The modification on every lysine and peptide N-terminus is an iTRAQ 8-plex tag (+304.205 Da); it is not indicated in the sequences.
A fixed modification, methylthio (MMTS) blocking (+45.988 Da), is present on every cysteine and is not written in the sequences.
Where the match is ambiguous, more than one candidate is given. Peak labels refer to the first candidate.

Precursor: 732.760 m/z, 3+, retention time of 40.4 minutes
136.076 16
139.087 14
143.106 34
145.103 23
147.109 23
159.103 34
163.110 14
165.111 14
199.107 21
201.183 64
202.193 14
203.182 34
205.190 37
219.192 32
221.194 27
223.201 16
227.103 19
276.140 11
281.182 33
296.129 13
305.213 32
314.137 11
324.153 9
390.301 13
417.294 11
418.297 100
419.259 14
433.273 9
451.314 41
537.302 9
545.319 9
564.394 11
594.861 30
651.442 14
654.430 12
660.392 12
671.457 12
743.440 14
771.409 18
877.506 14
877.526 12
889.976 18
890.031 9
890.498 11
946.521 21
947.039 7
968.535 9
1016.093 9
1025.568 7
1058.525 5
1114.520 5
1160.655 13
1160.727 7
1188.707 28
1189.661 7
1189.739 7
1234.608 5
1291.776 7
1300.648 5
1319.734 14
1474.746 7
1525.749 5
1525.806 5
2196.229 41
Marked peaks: [(451.31, "y1 +K"), (564.39, "y2 +L"), (651.44, "y3 +S"), (877.53, "y5 +PE"), (1525.81, "y11"), (889.98, "y13++ +PR"), (418.30, "b1 +L"), (671.46, "b3 +PR"), (433.27, "b5++ +PP"), (1188.71, "b8 +PPE"), (594.86, "b8++"), (1319.73, "b9 +M"), (654.43, "b3-NH3"), (390.30, "a1"), (324.15, "internal PPE"), (545.32, "internal PRPPP"), (305.21, "intact tag")]
Candidates, best first: {"LPRPPPPEMPESLK": "confident"}
Calculated mass: 2195.2598 Da
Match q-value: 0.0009
Protein: Solute carrier family 25 member 3 (SLC25A3, Q00325)
Precursor neutral mass: 2195.258 Da

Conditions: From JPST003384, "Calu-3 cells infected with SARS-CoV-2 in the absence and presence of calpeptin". This sample is of Homo sapiens origin. Sample conditions: strain: Calu-3; material: cells. Digestion protease: trypsin. The mass spectrometer used for acquisition was TripleTOF 5600.